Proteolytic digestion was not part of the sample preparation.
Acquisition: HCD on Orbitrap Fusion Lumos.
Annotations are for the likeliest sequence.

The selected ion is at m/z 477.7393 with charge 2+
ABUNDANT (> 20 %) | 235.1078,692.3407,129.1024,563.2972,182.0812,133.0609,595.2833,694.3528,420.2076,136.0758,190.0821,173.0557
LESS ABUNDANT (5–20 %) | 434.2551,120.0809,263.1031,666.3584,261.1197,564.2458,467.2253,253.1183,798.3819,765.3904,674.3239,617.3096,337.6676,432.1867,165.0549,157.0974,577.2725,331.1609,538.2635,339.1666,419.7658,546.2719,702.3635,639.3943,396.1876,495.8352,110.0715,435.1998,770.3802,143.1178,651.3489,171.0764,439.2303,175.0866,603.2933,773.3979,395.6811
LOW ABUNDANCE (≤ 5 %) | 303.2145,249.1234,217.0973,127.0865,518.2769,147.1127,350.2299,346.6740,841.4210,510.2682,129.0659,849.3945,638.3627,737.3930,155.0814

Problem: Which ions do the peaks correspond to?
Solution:
182.0812: y1
253.1183: y2
651.3489: y6
798.3819: y7
157.0974: b2
546.2719: b5
603.2933: b6
702.3635: b7
773.3979: b8
235.1078: y2-H2O
638.3627: b7-CH4SO
129.1024: a2
518.2769: a5
136.0758: Y immonium

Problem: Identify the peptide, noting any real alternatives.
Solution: GVM[Oxidation]NKGVAY (confidence 99%)

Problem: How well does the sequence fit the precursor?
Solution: Expected m/z 477.7393; deviation 0.0 ppm.

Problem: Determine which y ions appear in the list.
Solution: y1, y2, y6 and y7.

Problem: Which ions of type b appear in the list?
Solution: b2, b5, b6, b7 and b8.

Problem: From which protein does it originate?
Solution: Apoptosis-stimulating of p53 protein 1 (PPP1R13B, Q96KQ4), residues 1017 to 1025.